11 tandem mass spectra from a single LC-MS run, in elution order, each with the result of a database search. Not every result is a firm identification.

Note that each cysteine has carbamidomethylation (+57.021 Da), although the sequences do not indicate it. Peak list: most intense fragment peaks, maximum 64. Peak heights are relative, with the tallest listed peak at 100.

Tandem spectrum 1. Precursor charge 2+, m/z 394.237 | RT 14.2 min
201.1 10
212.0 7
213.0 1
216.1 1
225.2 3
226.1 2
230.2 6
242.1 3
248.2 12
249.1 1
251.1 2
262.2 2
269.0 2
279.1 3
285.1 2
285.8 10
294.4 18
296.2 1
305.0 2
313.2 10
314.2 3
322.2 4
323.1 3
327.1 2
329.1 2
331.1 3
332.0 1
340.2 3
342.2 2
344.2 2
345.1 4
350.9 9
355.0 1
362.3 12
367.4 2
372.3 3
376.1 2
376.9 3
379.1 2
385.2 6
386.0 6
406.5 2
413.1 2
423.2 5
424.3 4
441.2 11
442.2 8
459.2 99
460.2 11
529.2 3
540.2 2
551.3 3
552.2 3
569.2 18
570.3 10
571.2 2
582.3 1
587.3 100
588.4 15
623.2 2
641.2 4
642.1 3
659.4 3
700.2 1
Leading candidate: SIKPNTK
Conf.: 0.95
Bonds covered: 5 of 6
Fragment ions: 201.1 is b_2 | 248.2 is y_2 | 294.4 is y_5++ | 329.1 is b_3 | 345.1 is y_3-NH3 | 350.9 is y_6++ | 362.3 is y_3 | 385.2 is prec-H2O++ | 441.2 is y_4-H2O | 459.2 is y_4 | 460.2 is y_4 13C | 540.2 is b_5 | 569.2 is y_5-H2O | 587.3 is y_5 | 588.4 is y_5 13C

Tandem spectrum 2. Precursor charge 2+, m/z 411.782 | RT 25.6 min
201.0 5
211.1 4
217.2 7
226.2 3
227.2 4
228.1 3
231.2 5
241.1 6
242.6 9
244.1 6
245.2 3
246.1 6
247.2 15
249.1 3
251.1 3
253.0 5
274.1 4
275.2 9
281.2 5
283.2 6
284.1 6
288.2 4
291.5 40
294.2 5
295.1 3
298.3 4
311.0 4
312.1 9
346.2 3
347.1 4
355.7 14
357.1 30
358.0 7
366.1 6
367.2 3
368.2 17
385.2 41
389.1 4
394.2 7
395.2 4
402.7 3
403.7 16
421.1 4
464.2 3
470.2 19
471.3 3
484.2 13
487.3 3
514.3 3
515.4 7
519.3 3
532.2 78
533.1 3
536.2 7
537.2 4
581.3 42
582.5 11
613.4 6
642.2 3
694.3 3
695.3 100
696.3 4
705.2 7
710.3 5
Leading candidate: no peptide assigned

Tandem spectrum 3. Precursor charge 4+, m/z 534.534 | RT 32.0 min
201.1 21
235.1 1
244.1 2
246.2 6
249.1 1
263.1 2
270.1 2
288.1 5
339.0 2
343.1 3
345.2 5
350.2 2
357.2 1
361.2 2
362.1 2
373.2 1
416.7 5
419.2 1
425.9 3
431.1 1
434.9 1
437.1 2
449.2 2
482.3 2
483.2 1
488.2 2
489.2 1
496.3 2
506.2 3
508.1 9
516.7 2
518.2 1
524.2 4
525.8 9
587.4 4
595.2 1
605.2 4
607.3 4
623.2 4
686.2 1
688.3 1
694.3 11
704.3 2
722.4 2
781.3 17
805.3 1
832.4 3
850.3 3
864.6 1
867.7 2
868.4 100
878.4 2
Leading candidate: not identified

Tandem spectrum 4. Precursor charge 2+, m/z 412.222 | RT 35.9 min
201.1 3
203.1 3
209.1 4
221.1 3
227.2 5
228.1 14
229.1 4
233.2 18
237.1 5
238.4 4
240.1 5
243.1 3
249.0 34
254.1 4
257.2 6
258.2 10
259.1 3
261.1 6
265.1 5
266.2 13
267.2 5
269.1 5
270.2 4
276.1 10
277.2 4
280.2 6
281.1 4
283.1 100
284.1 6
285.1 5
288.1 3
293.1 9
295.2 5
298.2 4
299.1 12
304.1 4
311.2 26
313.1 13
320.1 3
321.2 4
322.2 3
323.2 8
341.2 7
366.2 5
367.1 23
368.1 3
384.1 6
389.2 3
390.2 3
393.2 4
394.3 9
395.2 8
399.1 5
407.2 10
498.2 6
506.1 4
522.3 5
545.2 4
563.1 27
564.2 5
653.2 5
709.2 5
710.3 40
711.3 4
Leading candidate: LFGVMEK
Conf.: 0.90
Bonds covered: 5 of 6
Fragment ions: 233.2 is a_2 | 243.1 is b_2-H2O | 261.1 is b_2 | 276.1 is y_2 | 399.1 is b_4-H2O | 407.2 is y_3 | 506.1 is y_4 | 545.2 is y_5-H2O | 563.1 is y_5 | 564.2 is y_5 13C | 710.3 is y_6 | 711.3 is y_6 13C

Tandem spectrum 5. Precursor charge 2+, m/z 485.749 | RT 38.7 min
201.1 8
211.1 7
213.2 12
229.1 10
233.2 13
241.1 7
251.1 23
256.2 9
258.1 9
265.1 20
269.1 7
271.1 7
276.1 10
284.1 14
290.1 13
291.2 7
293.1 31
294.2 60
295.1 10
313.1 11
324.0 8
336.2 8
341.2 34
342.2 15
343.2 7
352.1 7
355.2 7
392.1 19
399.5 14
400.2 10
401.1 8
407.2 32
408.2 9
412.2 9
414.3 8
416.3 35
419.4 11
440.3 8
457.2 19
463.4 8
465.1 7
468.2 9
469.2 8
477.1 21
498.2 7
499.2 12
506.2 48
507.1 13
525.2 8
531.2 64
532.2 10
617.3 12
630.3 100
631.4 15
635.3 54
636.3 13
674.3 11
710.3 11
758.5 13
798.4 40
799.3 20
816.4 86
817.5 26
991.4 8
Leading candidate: GDYEVLFK
Conf.: 0.95
Bonds covered: 6 of 7
Fragment ions: 276.1 is y_2-H2O | 294.2 is y_2 | 336.2 is b_3 | 407.2 is y_3 | 408.2 is y_3 13C | 457.2 is y_7++ | 465.1 is b_4 | 506.2 is y_4 | 507.1 is y_4 13C | 617.3 is y_5-H2O | 635.3 is y_5 | 636.3 is y_5 13C | 798.4 is y_6 | 799.3 is y_6 13C

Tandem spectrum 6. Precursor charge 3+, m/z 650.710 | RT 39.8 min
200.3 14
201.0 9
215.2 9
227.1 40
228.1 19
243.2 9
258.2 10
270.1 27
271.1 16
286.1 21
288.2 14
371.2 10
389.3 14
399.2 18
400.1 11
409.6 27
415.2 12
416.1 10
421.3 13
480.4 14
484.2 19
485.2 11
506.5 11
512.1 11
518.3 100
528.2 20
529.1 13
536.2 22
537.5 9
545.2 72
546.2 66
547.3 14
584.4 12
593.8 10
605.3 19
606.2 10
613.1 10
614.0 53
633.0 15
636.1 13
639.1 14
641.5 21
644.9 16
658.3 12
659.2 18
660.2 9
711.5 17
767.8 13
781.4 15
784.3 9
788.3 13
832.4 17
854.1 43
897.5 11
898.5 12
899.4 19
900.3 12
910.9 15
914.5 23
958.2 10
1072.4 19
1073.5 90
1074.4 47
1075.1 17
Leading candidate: LLGDLPDRRPISVETLR
Conf.: 0.85
Bonds covered: 7 of 16
Fragment ions: 227.1 is b_2 | 270.1 is y_2-H2O | 288.2 is y_2 | 371.2 is y_3-H2O or a_4 | 389.3 is y_3 | 399.2 is b_4 | 518.3 is y_4 | 614.0 is y_10++ | 644.9 is prec-H2O+++ | 781.4 is b_14++ | 914.5 is y_8

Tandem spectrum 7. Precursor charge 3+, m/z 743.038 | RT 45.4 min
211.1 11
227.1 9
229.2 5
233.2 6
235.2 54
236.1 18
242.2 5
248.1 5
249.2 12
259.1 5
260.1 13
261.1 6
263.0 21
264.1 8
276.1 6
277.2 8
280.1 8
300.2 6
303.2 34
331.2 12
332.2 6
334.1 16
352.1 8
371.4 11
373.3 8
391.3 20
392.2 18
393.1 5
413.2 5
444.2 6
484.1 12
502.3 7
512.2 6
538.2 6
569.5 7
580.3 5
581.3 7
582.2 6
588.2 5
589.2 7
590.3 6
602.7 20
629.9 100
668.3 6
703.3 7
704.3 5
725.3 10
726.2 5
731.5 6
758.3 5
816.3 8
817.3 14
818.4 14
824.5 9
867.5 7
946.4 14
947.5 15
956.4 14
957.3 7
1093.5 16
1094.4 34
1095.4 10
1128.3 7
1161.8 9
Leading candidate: TSYIDYPEPPYGLEIADKR
Conf.: 0.90
Bonds covered: 6 of 18
Fragment ions: 303.2 is y_2 | 334.1 is b_3-H2O | 352.1 is b_3 | 580.3 is b_5 | 581.3 is y_10++ | 629.9 is y_11++ | 725.3 is b_6-H2O | 726.2 is b_6-H2O 13C | 731.5 is y_6 | 824.5 is y_14++ | 1161.8 is y_10

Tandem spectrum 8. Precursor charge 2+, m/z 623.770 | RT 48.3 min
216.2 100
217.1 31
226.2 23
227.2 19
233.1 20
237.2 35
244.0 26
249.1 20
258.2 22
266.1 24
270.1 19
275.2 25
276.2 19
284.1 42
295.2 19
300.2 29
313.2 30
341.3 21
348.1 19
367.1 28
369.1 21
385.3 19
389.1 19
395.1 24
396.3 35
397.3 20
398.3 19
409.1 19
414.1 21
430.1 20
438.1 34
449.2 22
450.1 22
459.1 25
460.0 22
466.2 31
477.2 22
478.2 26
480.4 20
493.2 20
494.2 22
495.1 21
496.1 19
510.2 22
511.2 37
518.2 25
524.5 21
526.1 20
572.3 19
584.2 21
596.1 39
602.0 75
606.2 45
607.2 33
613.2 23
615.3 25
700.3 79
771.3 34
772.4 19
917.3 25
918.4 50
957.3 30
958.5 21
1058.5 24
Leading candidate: ECWASFFSGR
Conf.: 0.70
Fragment ions: 449.2 is y_4-NH3 | 466.2 is y_4 | 613.2 is y_5 | 700.3 is y_6 | 771.3 is y_7 | 772.4 is y_7 13C | 957.3 is y_8 | 958.5 is y_8 13C

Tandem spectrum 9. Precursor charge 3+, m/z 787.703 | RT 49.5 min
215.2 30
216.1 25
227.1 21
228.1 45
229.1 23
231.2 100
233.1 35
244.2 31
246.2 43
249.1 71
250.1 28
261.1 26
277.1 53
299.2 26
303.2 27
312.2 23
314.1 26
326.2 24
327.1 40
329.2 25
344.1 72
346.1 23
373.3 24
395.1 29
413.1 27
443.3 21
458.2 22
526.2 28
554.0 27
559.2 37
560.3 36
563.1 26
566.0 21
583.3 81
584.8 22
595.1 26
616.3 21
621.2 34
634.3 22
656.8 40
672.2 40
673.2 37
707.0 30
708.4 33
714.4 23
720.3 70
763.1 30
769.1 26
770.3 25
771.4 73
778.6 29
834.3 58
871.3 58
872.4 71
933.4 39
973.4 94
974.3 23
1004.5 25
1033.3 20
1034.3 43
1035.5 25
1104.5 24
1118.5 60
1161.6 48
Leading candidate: (pyro)-QLDHSGVPTDYMYYLYEKR
Conf.: 0.85
Bonds covered: 9 of 18
Fragment ions: 303.2 is y_2 | 583.3 is y_8++ | 595.1 is y_4 | 621.2 is b_6 | 708.4 is y_5 | 720.3 is b_7 | 871.3 is y_6 | 1033.3 is b_10 | 1034.3 is y_7

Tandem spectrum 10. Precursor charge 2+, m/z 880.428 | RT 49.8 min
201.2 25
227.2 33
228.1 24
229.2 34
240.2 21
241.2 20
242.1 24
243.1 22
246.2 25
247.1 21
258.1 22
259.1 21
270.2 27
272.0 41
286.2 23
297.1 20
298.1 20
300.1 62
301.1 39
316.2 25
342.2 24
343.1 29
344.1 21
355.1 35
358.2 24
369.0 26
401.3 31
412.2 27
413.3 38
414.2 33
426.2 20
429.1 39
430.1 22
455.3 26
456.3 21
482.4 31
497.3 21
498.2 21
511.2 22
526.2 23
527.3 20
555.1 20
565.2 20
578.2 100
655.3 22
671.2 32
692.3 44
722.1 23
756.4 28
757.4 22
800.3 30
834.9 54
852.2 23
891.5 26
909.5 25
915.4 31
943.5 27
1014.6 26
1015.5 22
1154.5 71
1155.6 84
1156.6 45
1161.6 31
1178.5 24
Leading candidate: unassigned

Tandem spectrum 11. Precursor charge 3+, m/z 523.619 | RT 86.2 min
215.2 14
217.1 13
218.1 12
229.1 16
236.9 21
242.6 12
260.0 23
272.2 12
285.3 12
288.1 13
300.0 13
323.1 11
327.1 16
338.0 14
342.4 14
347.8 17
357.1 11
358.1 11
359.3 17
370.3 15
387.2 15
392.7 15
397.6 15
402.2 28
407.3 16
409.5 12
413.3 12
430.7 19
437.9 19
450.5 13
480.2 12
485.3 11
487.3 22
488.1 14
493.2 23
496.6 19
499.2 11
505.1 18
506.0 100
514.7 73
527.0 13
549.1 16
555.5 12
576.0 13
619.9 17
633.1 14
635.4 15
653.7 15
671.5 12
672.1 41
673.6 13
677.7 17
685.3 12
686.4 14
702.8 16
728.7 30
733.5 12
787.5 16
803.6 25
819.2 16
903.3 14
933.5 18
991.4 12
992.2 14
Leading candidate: no reliable match

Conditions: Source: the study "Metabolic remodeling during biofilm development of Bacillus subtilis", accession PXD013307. Taxon: Bacillus subtilis subsp. subtilis NCIB 3610 = ATCC 6051 = DSM 10. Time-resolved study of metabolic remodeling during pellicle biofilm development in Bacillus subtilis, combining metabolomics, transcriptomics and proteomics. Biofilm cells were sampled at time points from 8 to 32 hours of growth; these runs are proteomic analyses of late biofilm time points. The protein sample was treated with trypsin for digestion. Frag. method: HCD. Fragment m/z values are accurate only to about 0.5.